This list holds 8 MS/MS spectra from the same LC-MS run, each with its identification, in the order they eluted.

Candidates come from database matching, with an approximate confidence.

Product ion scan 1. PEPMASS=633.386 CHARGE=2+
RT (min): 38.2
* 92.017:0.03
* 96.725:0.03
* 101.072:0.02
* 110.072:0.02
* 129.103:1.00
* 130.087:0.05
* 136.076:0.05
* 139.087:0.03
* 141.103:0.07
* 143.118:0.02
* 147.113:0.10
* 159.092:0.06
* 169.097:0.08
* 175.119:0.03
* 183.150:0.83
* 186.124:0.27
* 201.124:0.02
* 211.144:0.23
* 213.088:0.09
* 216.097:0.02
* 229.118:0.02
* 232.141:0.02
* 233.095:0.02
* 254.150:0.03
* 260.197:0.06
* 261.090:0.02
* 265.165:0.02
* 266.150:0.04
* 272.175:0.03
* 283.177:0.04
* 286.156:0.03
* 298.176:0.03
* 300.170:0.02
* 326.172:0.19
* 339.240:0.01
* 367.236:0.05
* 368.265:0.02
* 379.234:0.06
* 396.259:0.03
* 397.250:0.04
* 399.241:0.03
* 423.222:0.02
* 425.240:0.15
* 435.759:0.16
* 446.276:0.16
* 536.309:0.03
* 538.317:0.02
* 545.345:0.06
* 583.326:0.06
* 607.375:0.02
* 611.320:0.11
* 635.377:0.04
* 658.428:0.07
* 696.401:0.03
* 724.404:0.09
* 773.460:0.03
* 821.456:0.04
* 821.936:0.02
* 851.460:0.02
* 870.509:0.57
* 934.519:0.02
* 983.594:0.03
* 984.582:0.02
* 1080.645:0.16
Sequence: GKPIPDIVWLK (confidence 0.99)
Modifications: none
Molecular formula: C62H100N14O14
Monoisotopic mass: 1264.7543 Da
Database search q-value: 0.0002
Observed mass: 1264.757 Da
Fragment matches:
* 92.017:0.03 unknown
* 96.725:0.03 unknown
* 101.072:0.02 unknown
* 110.072:0.02 unknown
* 129.103:1.00 y1-H2O
* 130.087:0.05 y1-NH3
* 136.076:0.05 unknown
* 139.087:0.03 unknown
* 141.103:0.07 unknown
* 143.118:0.02 unknown
* 147.113:0.10 y1
* 159.092:0.06 imm(W)
* 169.097:0.08 b2-NH3
* 175.119:0.03 unknown
* 183.150:0.83 unknown
* 186.124:0.27 b2
* 201.124:0.02 unknown
* 211.144:0.23 unknown
* 213.088:0.09 unknown
* 216.097:0.02 unknown
* 229.118:0.02 unknown
* 232.141:0.02 unknown
* 233.095:0.02 unknown
* 254.150:0.03 unknown
* 260.197:0.06 y2
* 261.090:0.02 unknown
* 265.165:0.02 b3-H2O
* 266.150:0.04 b3-NH3
* 272.175:0.03 unknown
* 283.177:0.04 b3
* 286.156:0.03 unknown
* 298.176:0.03 unknown
* 300.170:0.02 unknown
* 326.172:0.19 int. IPD
* 339.240:0.01 int. KPI
* 367.236:0.05 unknown
* 368.265:0.02 a4
* 379.234:0.06 b4-NH3
* 396.259:0.03 b4
* 397.250:0.04 unknown
* 399.241:0.03 int. IVW
* 423.222:0.02 int. PIPD
* 425.240:0.15 int. PDIV
* 435.759:0.16 y7^2
* 446.276:0.16 y3
* 536.309:0.03 int. PIPDI
* 538.317:0.02 unknown
* 545.345:0.06 y4
* 583.326:0.06 unknown
* 607.375:0.02 unknown
* 611.320:0.11 int. PDIVW
* 635.377:0.04 int. PIPDIV
* 658.428:0.07 y5
* 696.401:0.03 unknown
* 724.404:0.09 int. PDIVWL
* 773.460:0.03 y6
* 821.456:0.04 unknown
* 821.936:0.02 unknown
* 851.460:0.02 unknown
* 870.509:0.57 y7
* 934.519:0.02 unknown
* 983.594:0.03 y8
* 984.582:0.02 unknown
* 1080.645:0.16 y9

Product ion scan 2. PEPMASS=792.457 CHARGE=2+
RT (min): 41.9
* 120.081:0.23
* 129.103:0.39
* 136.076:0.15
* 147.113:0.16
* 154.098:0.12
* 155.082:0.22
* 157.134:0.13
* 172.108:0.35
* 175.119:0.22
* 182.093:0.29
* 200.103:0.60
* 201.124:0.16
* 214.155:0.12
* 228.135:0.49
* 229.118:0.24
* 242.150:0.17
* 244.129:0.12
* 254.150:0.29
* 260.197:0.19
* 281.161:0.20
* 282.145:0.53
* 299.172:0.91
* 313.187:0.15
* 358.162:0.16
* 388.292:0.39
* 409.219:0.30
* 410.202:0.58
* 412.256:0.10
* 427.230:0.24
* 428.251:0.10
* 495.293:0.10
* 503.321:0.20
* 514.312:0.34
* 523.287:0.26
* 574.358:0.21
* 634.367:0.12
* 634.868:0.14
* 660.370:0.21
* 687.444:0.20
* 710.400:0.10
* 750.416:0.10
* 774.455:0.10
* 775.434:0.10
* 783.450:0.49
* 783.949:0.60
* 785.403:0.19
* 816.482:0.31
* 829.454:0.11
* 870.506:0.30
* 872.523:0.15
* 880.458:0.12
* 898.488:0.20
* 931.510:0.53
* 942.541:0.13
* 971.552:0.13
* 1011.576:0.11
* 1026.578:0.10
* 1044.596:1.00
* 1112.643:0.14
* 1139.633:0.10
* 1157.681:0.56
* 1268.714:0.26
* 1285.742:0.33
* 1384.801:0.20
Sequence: QAVQILDELADKLK (confidence 0.99)
Modifications: none
Molecular formula: C70H122N18O23
Monoisotopic mass: 1582.8930 Da
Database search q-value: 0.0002
Observed mass: 1582.899 Da
Fragment matches:
* 120.081:0.23 unknown
* 129.103:0.39 y1-H2O
* 136.076:0.15 unknown
* 147.113:0.16 y1
* 154.098:0.12 unknown
* 155.082:0.22 unknown
* 157.134:0.13 unknown
* 172.108:0.35 a2
* 175.119:0.22 unknown
* 182.093:0.29 b2-H2O
* 200.103:0.60 b2
* 201.124:0.16 int. LD-CO
* 214.155:0.12 int. QI-CO
* 228.135:0.49 int. VQ
* 229.118:0.24 int. LD
* 242.150:0.17 int. QI
* 244.129:0.12 int. DK
* 254.150:0.29 unknown
* 260.197:0.19 y2
* 281.161:0.20 b3-H2O
* 282.145:0.53 b3-NH3
* 299.172:0.91 b3
* 313.187:0.15 unknown
* 358.162:0.16 int. LDE
* 388.292:0.39 y3
* 409.219:0.30 b4-H2O
* 410.202:0.58 b4-NH3
* 412.256:0.10 int. AVQI
* 427.230:0.24 b4
* 428.251:0.10 int. LADK
* 495.293:0.10 unknown
* 503.321:0.20 y4
* 514.312:0.34 unknown
* 523.287:0.26 b5-NH3
* 574.358:0.21 y5
* 634.367:0.12 y11-H2O^2
* 634.868:0.14 y11-H2O^2+i
* 660.370:0.21 unknown
* 687.444:0.20 y6
* 710.400:0.10 b13-H2O^2
* 750.416:0.10 b7-H2O
* 774.455:0.10 unknown
* 775.434:0.10 unknown
* 783.450:0.49 p-H2O^2
* 783.949:0.60 p-NH3^2
* 785.403:0.19 unknown
* 816.482:0.31 y7
* 829.454:0.11 unknown
* 870.506:0.30 unknown
* 872.523:0.15 unknown
* 880.458:0.12 unknown
* 898.488:0.20 unknown
* 931.510:0.53 y8
* 942.541:0.13 unknown
* 971.552:0.13 unknown
* 1011.576:0.11 unknown
* 1026.578:0.10 y9-H2O
* 1044.596:1.00 y9
* 1112.643:0.14 unknown
* 1139.633:0.10 unknown
* 1157.681:0.56 y10
* 1268.714:0.26 y11-NH3
* 1285.742:0.33 y11
* 1384.801:0.20 y12

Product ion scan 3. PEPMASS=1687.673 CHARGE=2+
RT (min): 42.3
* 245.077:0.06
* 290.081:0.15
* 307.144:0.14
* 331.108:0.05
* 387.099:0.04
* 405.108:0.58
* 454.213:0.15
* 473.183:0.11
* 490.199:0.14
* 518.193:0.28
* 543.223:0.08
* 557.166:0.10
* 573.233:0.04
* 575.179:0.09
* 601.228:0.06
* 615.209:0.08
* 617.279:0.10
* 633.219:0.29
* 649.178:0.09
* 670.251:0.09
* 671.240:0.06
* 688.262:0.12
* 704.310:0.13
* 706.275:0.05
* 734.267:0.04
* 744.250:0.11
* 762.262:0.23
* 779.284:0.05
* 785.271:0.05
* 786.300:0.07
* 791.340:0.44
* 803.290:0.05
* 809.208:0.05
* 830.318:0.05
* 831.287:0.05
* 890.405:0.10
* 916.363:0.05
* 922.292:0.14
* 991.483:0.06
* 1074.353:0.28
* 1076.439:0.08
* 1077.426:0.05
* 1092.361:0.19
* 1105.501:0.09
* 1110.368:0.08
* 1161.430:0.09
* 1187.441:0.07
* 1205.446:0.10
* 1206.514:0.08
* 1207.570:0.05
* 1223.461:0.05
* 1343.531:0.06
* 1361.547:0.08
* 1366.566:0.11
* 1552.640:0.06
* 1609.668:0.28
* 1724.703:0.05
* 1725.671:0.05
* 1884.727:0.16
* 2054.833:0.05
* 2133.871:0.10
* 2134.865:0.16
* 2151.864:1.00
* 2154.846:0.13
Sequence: C[+57.0215]EDIDEC[+57.0215]STIPGIC[+57.0215]DGGEC[+57.0215]TNTVSSYFC[+57.0215]K (confidence 0.99)
Modifications: carbamidomethylation on C1, carbamidomethylation on C7, carbamidomethylation on C14, carbamidomethylation on C19 and carbamidomethylation on C28
Molecular formula: C135H208N36O55S5
Monoisotopic mass: 3373.3189 Da
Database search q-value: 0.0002
Observed mass: 3373.331 Da
Fragment matches:
* 245.077:0.06 int. ED
* 290.081:0.15 b2
* 307.144:0.14 y2
* 331.108:0.05 unknown
* 387.099:0.04 b3-H2O
* 405.108:0.58 b3
* 454.213:0.15 y3
* 473.183:0.11 unknown
* 490.199:0.14 a4
* 518.193:0.28 b4
* 543.223:0.08 int. PGIC[+57.0215]D
* 557.166:0.10 unknown
* 573.233:0.04 unknown
* 575.179:0.09 unknown
* 601.228:0.06 unknown
* 615.209:0.08 b5-H2O
* 617.279:0.10 y4
* 633.219:0.29 b5
* 649.178:0.09 unknown
* 670.251:0.09 unknown
* 671.240:0.06 unknown
* 688.262:0.12 unknown
* 704.310:0.13 y5
* 706.275:0.05 unknown
* 734.267:0.04 a6
* 744.250:0.11 b6-H2O
* 762.262:0.23 b6
* 779.284:0.05 unknown
* 785.271:0.05 unknown
* 786.300:0.07 unknown
* 791.340:0.44 y6
* 803.290:0.05 unknown
* 809.208:0.05 unknown
* 830.318:0.05 unknown
* 831.287:0.05 unknown
* 890.405:0.10 y7
* 916.363:0.05 unknown
* 922.292:0.14 b7
* 991.483:0.06 unknown
* 1074.353:0.28 unknown
* 1076.439:0.08 y19^2
* 1077.426:0.05 unknown
* 1092.361:0.19 b9-H2O
* 1105.501:0.09 y9
* 1110.368:0.08 b9
* 1161.430:0.09 unknown
* 1187.441:0.07 unknown
* 1205.446:0.10 b10-H2O
* 1206.514:0.08 unknown
* 1207.570:0.05 unknown
* 1223.461:0.05 b10
* 1343.531:0.06 unknown
* 1361.547:0.08 unknown
* 1366.566:0.11 y11
* 1552.640:0.06 y13
* 1609.668:0.28 y14
* 1724.703:0.05 y15
* 1725.671:0.05 unknown
* 1884.727:0.16 y16
* 2054.833:0.05 y18
* 2133.871:0.10 y19-H2O
* 2134.865:0.16 y19-NH3
* 2151.864:1.00 y19
* 2154.846:0.13 unknown

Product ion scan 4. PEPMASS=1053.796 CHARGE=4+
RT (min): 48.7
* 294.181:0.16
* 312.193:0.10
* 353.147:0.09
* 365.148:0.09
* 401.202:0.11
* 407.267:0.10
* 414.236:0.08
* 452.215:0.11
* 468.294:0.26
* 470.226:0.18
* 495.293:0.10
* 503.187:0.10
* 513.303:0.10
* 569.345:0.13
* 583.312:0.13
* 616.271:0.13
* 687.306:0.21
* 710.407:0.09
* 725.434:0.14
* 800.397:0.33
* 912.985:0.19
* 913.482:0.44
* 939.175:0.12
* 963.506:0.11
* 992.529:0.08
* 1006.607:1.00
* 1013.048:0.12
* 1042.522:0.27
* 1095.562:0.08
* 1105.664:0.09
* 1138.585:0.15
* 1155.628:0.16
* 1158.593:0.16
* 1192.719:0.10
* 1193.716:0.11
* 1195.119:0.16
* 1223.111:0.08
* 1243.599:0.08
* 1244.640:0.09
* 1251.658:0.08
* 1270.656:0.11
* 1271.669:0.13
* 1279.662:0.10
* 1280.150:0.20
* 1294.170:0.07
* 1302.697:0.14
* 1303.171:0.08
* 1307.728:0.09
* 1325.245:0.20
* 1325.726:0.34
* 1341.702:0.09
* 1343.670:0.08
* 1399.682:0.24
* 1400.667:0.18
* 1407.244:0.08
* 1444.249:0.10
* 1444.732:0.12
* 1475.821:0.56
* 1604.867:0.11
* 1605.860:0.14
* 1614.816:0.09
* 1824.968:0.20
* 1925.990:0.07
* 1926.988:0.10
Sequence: YSHDIALLELDEPLTLNSYVTPIC[+57.0215]IADKEYTNIFLK (confidence 0.90)
Modifications: carbamidomethylation on C24
Molecular formula: C193H299N43O60S
Monoisotopic mass: 4211.1388 Da
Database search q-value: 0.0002
Observed mass: 4211.155 Da
Fragment matches:
* 294.181:0.16 int. PLT-H2O
* 312.193:0.10 int. PLT
* 353.147:0.09 unknown
* 365.148:0.09 int. NSY
* 401.202:0.11 unknown
* 407.267:0.10 y3
* 414.236:0.08 unknown
* 452.215:0.11 unknown
* 468.294:0.26 unknown
* 470.226:0.18 unknown
* 495.293:0.10 unknown
* 503.187:0.10 b4
* 513.303:0.10 unknown
* 569.345:0.13 unknown
* 583.312:0.13 unknown
* 616.271:0.13 b5
* 687.306:0.21 b6
* 710.407:0.09 unknown
* 725.434:0.14 unknown
* 800.397:0.33 b7
* 912.985:0.19 y15^2
* 913.482:0.44 b8
* 939.175:0.12 unknown
* 963.506:0.11 y16^2
* 992.529:0.08 unknown
* 1006.607:1.00 unknown
* 1013.048:0.12 y17^2
* 1042.522:0.27 b9
* 1095.562:0.08 unknown
* 1105.664:0.09 unknown
* 1138.585:0.15 unknown
* 1155.628:0.16 y9
* 1158.593:0.16 unknown
* 1192.719:0.10 unknown
* 1193.716:0.11 unknown
* 1195.119:0.16 y20^2
* 1223.111:0.08 unknown
* 1243.599:0.08 unknown
* 1244.640:0.09 unknown
* 1251.658:0.08 y21^2
* 1270.656:0.11 b11
* 1271.669:0.13 b11+i
* 1279.662:0.10 unknown
* 1280.150:0.20 unknown
* 1294.170:0.07 unknown
* 1302.697:0.14 unknown
* 1303.171:0.08 unknown
* 1307.728:0.09 unknown
* 1325.245:0.20 unknown
* 1325.726:0.34 unknown
* 1341.702:0.09 y11
* 1343.670:0.08 unknown
* 1399.682:0.24 b12
* 1400.667:0.18 unknown
* 1407.244:0.08 y24^2
* 1444.249:0.10 unknown
* 1444.732:0.12 unknown
* 1475.821:0.56 unknown
* 1604.867:0.11 unknown
* 1605.860:0.14 unknown
* 1614.816:0.09 y13
* 1824.968:0.20 y15
* 1925.990:0.07 y16
* 1926.988:0.10 y16+i

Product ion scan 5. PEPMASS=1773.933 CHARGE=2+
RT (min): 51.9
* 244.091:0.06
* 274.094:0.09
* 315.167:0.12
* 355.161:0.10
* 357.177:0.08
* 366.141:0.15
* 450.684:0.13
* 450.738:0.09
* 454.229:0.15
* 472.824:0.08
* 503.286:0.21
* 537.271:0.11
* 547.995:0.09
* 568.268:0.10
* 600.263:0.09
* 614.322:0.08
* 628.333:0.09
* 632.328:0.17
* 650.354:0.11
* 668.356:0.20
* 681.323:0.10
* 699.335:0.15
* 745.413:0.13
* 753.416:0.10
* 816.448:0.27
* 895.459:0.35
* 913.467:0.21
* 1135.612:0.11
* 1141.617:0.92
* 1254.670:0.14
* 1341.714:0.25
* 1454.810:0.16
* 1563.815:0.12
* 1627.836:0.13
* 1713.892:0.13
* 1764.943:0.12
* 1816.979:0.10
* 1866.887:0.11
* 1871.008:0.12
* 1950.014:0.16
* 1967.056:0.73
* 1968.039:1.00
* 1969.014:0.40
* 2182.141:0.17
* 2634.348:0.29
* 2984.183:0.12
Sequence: GEGAGIDVTLPAGEVTLPGVSGDISLPEVALEGLEGK (confidence 0.90)
Modifications: none
Molecular formula: C155H256N38O56
Monoisotopic mass: 3545.8352 Da
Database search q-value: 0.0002
Observed mass: 3545.851 Da
Fragment matches:
* 244.091:0.06 b3
* 274.094:0.09 unknown
* 315.167:0.12 y3-H2O
* 355.161:0.10 int. PAGE
* 357.177:0.08 int. AGID
* 366.141:0.15 unknown
* 450.684:0.13 unknown
* 450.738:0.09 unknown
* 454.229:0.15 int. PAGEV
* 472.824:0.08 unknown
* 503.286:0.21 y5
* 537.271:0.11 unknown
* 547.995:0.09 unknown
* 568.268:0.10 unknown
* 600.263:0.09 b7
* 614.322:0.08 y6-H2O
* 628.333:0.09 unknown
* 632.328:0.17 y6
* 650.354:0.11 unknown
* 668.356:0.20 unknown
* 681.323:0.10 b8-H2O
* 699.335:0.15 b8
* 745.413:0.13 y7
* 753.416:0.10 unknown
* 816.448:0.27 y8
* 895.459:0.35 b10-H2O
* 913.467:0.21 b10
* 1135.612:0.11 unknown
* 1141.617:0.92 y11
* 1254.670:0.14 y12
* 1341.714:0.25 y13
* 1454.810:0.16 y14
* 1563.815:0.12 unknown
* 1627.836:0.13 unknown
* 1713.892:0.13 y17
* 1764.943:0.12 p-H2O^2
* 1816.979:0.10 unknown
* 1866.887:0.11 unknown
* 1871.008:0.12 unknown
* 1950.014:0.16 y20-NH3
* 1967.056:0.73 y20
* 1968.039:1.00 unknown
* 1969.014:0.40 unknown
* 2182.141:0.17 unknown
* 2634.348:0.29 y27
* 2984.183:0.12 unknown

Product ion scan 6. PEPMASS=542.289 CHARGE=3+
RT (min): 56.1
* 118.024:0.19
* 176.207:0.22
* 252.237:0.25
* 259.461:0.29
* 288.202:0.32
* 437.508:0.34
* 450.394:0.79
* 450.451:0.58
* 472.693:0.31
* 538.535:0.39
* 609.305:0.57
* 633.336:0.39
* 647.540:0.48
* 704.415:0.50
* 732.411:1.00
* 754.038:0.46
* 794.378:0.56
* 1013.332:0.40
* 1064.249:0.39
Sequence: FRDTIVVNAGETFR (confidence 0.90)
Modifications: none
Molecular formula: C72H113N21O22
Monoisotopic mass: 1623.8369 Da
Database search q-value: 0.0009
Observed mass: 1623.845 Da
Fragment matches:
* 118.024:0.19 unknown
* 176.207:0.22 unknown
* 252.237:0.25 unknown
* 259.461:0.29 unknown
* 288.202:0.32 unknown
* 437.508:0.34 unknown
* 450.394:0.79 unknown
* 450.451:0.58 unknown
* 472.693:0.31 unknown
* 538.535:0.39 unknown
* 609.305:0.57 y5
* 633.336:0.39 b5
* 647.540:0.48 unknown
* 704.415:0.50 unknown
* 732.411:1.00 b6
* 754.038:0.46 unknown
* 794.378:0.56 y7
* 1013.332:0.40 unknown
* 1064.249:0.39 unknown

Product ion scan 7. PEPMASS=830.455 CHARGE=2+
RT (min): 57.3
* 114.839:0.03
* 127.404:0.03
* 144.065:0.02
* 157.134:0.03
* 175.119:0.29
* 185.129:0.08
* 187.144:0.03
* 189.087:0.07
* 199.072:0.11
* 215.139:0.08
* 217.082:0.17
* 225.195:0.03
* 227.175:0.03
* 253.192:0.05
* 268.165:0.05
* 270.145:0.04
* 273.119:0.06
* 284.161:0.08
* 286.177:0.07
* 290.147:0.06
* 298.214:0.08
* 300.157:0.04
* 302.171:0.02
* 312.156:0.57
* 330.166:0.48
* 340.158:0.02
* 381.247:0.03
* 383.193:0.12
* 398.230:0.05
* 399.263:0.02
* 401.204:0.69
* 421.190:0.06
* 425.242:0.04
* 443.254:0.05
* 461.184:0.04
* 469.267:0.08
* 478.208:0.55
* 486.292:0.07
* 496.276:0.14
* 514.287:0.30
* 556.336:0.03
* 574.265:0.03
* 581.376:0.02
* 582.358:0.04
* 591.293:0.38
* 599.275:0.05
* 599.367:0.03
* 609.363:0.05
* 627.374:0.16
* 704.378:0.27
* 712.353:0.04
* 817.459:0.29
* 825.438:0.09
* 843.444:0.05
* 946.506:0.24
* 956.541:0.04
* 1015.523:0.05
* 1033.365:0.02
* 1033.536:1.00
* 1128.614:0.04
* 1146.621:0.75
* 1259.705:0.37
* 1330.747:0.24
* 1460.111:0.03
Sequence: DTLALLSELLLGMDR (confidence 0.99)
Modifications: none
Molecular formula: C72H126N18O24S
Monoisotopic mass: 1658.8913 Da
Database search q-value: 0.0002
Observed mass: 1658.895 Da
Fragment matches:
* 114.839:0.03 unknown
* 127.404:0.03 unknown
* 144.065:0.02 unknown
* 157.134:0.03 int. LA-CO
* 175.119:0.29 y1
* 185.129:0.08 int. LA
* 187.144:0.03 int. TL-CO
* 189.087:0.07 a2
* 199.072:0.11 b2-H2O
* 215.139:0.08 int. TL
* 217.082:0.17 b2
* 225.195:0.03 unknown
* 227.175:0.03 int. LL
* 253.192:0.05 unknown
* 268.165:0.05 int. TLA-H2O
* 270.145:0.04 unknown
* 273.119:0.06 y2-NH3
* 284.161:0.08 unknown
* 286.177:0.07 int. TLA
* 290.147:0.06 y2
* 298.214:0.08 int. LAL
* 300.157:0.04 unknown
* 302.171:0.02 a3
* 312.156:0.57 b3-H2O
* 330.166:0.48 b3
* 340.158:0.02 unknown
* 381.247:0.03 unknown
* 383.193:0.12 b4-H2O
* 398.230:0.05 unknown
* 399.263:0.02 int. TLAL
* 401.204:0.69 b4
* 421.190:0.06 y3
* 425.242:0.04 unknown
* 443.254:0.05 int. LLSE
* 461.184:0.04 y4-NH3
* 469.267:0.08 unknown
* 478.208:0.55 y4
* 486.292:0.07 a5
* 496.276:0.14 b5-H2O
* 514.287:0.30 b5
* 556.336:0.03 unknown
* 574.265:0.03 y5-NH3
* 581.376:0.02 unknown
* 582.358:0.04 unknown
* 591.293:0.38 y5
* 599.275:0.05 unknown
* 599.367:0.03 unknown
* 609.363:0.05 b6-H2O
* 627.374:0.16 b6
* 704.378:0.27 y6
* 712.353:0.04 unknown
* 817.459:0.29 y7
* 825.438:0.09 b8-H2O
* 843.444:0.05 b8
* 946.506:0.24 y8
* 956.541:0.04 b9
* 1015.523:0.05 y9-H2O
* 1033.365:0.02 unknown
* 1033.536:1.00 y9
* 1128.614:0.04 y10-H2O
* 1146.621:0.75 y10
* 1259.705:0.37 y11
* 1330.747:0.24 y12
* 1460.111:0.03 unknown

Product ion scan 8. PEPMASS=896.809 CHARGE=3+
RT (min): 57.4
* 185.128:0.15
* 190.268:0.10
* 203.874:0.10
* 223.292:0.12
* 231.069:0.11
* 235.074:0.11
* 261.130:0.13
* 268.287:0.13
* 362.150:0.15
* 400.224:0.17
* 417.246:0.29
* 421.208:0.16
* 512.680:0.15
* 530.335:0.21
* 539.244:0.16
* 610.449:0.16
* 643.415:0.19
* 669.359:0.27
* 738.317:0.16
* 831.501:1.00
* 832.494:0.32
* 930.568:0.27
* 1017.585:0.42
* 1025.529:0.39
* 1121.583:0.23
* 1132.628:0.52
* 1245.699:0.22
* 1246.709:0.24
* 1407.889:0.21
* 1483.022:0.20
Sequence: AEIQNLGGELIM[+15.9949]SALDSVTSLIQAAK (confidence 0.90)
Modifications: oxidation on M12
Molecular formula: C115H198N30O41S
Monoisotopic mass: 2687.4051 Da
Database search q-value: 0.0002
Observed mass: 2687.405 Da
Fragment matches:
* 185.128:0.15 int. AL
* 190.268:0.10 unknown
* 203.874:0.10 unknown
* 223.292:0.12 unknown
* 231.069:0.11 unknown
* 235.074:0.11 int. M[+15.9949]S
* 261.130:0.13 int. IM[+15.9949]
* 268.287:0.13 unknown
* 362.150:0.15 unknown
* 400.224:0.17 y4-NH3
* 417.246:0.29 y4
* 421.208:0.16 unknown
* 512.680:0.15 unknown
* 530.335:0.21 y5
* 539.244:0.16 b5-NH3
* 610.449:0.16 unknown
* 643.415:0.19 y6
* 669.359:0.27 b6
* 738.317:0.16 unknown
* 831.501:1.00 y8
* 832.494:0.32 unknown
* 930.568:0.27 y9
* 1017.585:0.42 y10
* 1025.529:0.39 b10
* 1121.583:0.23 b11-NH3
* 1132.628:0.52 y11
* 1245.699:0.22 y12
* 1246.709:0.24 y12+i
* 1407.889:0.21 unknown
* 1483.022:0.20 unknown

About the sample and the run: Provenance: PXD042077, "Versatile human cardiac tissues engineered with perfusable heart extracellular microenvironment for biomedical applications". Source organism: Sus scrofa domesticus. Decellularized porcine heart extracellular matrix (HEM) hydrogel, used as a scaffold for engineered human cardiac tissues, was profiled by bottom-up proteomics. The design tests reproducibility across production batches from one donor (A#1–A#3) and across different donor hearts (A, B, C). Sample conditions: material: decellularized heart extracellular matrix hydrogel. The protease here was trypsin. The mass spectrometer used was Q Exactive HF, with HCD as the fragmentation method.